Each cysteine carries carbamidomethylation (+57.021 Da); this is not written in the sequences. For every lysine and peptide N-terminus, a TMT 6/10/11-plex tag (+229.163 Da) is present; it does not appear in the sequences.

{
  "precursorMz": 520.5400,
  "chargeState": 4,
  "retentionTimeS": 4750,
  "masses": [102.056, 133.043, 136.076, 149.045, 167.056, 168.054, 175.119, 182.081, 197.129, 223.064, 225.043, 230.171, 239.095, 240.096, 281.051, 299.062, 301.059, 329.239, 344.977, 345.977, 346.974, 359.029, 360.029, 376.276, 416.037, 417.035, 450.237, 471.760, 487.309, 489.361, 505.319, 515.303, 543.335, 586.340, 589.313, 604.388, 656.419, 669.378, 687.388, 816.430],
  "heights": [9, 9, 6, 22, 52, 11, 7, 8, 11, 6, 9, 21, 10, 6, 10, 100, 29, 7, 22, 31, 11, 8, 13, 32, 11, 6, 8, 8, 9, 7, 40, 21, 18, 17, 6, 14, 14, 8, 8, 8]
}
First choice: VGEATETALTCLVEK, high
Molecular formula: C84[13C]8H157N19[15N]2O30S
Precursor error: -1.3 ppm
Intensity explained: 31%
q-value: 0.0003
Measured neutral mass: 2078.131 Da
Residues whose order the peaks leave open: G2-E3, T7-L12
Assignments: {"376.276": "y1", "505.319": "y2", "604.388": "y3", "329.239": "b1", "515.303": "b3", "586.340": "b4", "687.388": "b5", "816.430": "b6", "669.378": "b5-H2O", "487.309": "a3", "102.056": "Imm-E", "133.043": "Imm-C(cam)", "230.171": "whole tag"}

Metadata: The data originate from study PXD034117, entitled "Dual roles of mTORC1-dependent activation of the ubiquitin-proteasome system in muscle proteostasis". The sample is from Mus musculus. The sample: material: skeletal muscle. The digesting enzyme was trypsin. Acquisition was done on Q Exactive HF.